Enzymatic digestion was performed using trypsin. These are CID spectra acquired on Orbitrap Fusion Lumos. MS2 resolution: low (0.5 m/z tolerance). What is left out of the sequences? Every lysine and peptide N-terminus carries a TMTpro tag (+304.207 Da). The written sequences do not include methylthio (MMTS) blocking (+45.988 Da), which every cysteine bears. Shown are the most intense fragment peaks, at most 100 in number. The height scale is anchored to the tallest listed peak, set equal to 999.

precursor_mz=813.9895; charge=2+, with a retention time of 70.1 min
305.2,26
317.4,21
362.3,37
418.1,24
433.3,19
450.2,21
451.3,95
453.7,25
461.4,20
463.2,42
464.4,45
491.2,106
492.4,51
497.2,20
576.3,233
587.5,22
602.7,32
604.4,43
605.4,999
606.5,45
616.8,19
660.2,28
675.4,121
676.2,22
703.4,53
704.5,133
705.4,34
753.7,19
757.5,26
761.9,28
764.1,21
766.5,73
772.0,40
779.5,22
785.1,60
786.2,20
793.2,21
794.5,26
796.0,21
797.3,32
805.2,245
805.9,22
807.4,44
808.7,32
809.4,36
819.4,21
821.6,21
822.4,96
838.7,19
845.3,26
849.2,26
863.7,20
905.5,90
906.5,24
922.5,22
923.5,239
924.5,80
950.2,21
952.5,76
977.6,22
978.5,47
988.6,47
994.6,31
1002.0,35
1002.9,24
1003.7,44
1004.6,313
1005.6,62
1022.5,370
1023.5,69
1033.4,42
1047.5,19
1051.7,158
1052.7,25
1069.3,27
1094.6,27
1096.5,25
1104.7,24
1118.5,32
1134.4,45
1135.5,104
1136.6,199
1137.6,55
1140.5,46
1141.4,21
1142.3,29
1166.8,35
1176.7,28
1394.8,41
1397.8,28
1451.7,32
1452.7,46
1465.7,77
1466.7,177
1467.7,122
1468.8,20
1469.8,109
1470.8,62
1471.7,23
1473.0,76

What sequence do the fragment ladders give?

Neutral precursor mass: 1625.964 Da, from m/z 813.9895 at charge 2+.

We read the y series from the C-terminus, starting from water plus a proton (19.018):
y1 451.3: +432.3 = K(+304.21)
y3 605.4: +154.1 = a gap that may be G + P (this step gives no order)
y4 704.5: +99.1 = V
y6 952.5: +248.0 = a gap that may be C(+45.99) + V, or F + T, or M(+15.99) + T (this step gives no order)
y7 1051.7: +99.2 = V
Delta mass, final y ion to intact peptide (MH+): 575.3 = a gap that may be D + R, after taking off the terminal +304.21 (this step gives no order)

b ions in order from the N-terminus, measured from a proton (1.007):
b1 362.3: +361.3 = G with the terminal +304.21
b2 461.4: +99.1 = V
b3 576.3: +114.9 = D
b4 675.4: +99.1 = V
b5 822.4: +147.0 = F
b6 923.5: +101.1 = T
b7 1022.5: +99.0 = V
b9 1176.7: +154.2 = a gap that may be G + P (this step gives no order)
Between the last b ion and the whole peptide (MH+ - H2O): 432.3 = K(+304.21)

Putting the steps together: GVDVFTV[154.2]K. This is not a full sequence.

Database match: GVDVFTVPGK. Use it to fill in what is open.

PG weighs 154.074, for the gap of 154.2.
The peptide's calculated mass is 1625.964 Da.

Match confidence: confident
Peak annotations: 362.3 [b1], 451.3 [y1], 461.4 [b2], 491.2 [y2-NH3], 576.3 [b3], 605.4 [y3], 606.5 [y3 iso1], 675.4 [b4], 704.5 [y4], 705.4 [y4 iso1], 805.2 [prec-H2O²⁺], 822.4 [b5], 905.5 [b6-H2O], 906.5 [b6-H2O iso1], 923.5 [b6], 924.5 [b6 iso1], 952.5 [y6], 994.6 [a7], 1004.6 [b7-H2O], 1005.6 [b7-H2O iso1], 1022.5 [b7], 1023.5 [b7 iso1], 1051.7 [y7], 1052.7 [y7 iso1], 1176.7 [b9]